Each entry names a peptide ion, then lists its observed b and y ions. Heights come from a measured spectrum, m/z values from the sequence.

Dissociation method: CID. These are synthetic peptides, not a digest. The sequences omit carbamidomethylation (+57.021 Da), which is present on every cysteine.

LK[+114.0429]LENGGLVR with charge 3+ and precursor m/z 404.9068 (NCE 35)
175.119 8 y1
194.139 8 y3 2+
222.650 5 y4 2+
251.161 8 y5 2+
274.187 100 y2
299.682 11 b4 2+
308.182 16 y6 2+
356.229 28 b2
372.704 1 y7 2+
385.214 17 b6 2+
387.271 32 y3
413.725 4 b7 2+
429.246 10 y8 2+
444.293 26 y4
469.313 5 b3
470.267 13 b8 2+
501.314 19 y5
519.801 1 b9 2+
550.315 5 y9 2+
598.356 13 b4
615.357 13 y6
712.399 4 b5
769.420 2 b6
826.442 3 b7

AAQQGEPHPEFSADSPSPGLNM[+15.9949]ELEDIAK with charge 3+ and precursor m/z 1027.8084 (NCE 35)
331.234 2 y3
399.199 2 b4
446.261 5 y4
575.304 5 y5
585.263 4 b6
640.289 1 b12 2+
673.337 100 y12 2+
675.807 3 b13 2+
688.388 3 y6
716.853 4 y13 2+
733.321 7 b14 2+
765.379 55 y14 2+
776.837 15 b15 2+
808.895 28 y15 2+
817.430 4 y7
819.374 5 b8
825.363 5 b16 2+
866.409 4 y16 2+
868.879 27 b17 2+
901.927 2 y17 2+
917.406 3 b18 2+
945.916 5 b19 2+
964.466 8 y8
1002.458 19 b20 2+
1018.978 2 y19 2+
1045.470 3 b10
1059.480 4 b21 2+
1078.509 20 y9
1132.025 7 y21 2+
1132.997 7 b22 2+
1191.593 4 y10
1192.538 7 b11
1197.519 4 b23 2+
1200.555 2 y22 2+
1248.614 12 y11
1254.061 6 b24 2+
1279.570 3 b12
1313.603 5 y24 2+
1318.582 5 b25 2+
1342.113 16 y25 2+
1345.667 39 y12
1350.607 4 b13
1376.096 2 b26 2+
1432.699 12 y13
1465.634 13 b14
1468.156 7 b28 2+
1470.172 3 y27 2+
1529.752 9 y14
1552.666 20 b15
1616.784 4 y15
1736.751 18 b17

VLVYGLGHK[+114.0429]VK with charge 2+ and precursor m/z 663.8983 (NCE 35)
213.160 19 b2
246.181 4 y2
312.228 16 b3
341.703 2 y5 2+
398.245 3 y6 2+
426.756 12 y7 2+
475.292 3 b4
488.319 23 y3
508.288 68 y8 2+
532.313 9 b5
541.311 3 b9 2+
557.822 100 y9 2+
590.846 5 b10 2+
614.364 22 y10 2+
625.378 24 y4
645.397 12 b6
682.399 65 y5
702.419 2 b7
795.484 22 y6
839.477 11 b8
852.505 85 y7
1015.568 65 y8
1081.615 9 b9
1114.637 22 y9
1180.684 23 b10

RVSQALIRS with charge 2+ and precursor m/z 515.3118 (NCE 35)
462.791 100 b8 2+
471.267 11 b4
488.319 7 y4
542.305 26 b5
559.356 7 y5
655.389 59 b6
687.415 7 y6
768.473 44 b7
774.447 26 y7
873.515 22 y8

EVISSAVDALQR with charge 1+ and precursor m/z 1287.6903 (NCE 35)
416.262 1 y3
487.299 100 y4
602.326 7 y5
772.431 3 y7
801.399 2 b8
859.463 6 y8
872.436 4 b9
946.495 4 y9
985.520 1 b10
1059.579 4 y10
1158.648 23 y11

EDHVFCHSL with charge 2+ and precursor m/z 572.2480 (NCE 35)
219.134 14 y2
245.077 2 b2
258.615 1 y4 2+
356.193 20 y3
381.684 1 y6 2+
382.136 28 b3
394.655 4 b6 2+
450.213 79 y7 2+
463.185 79 b7 2+
481.204 34 b4
506.701 100 b8 2+
507.727 29 y8 2+
516.224 37 y4
628.273 15 b5
663.292 99 y5
762.360 39 y6
788.303 15 b6
899.419 5 y7
925.362 16 b7
1012.394 1 b8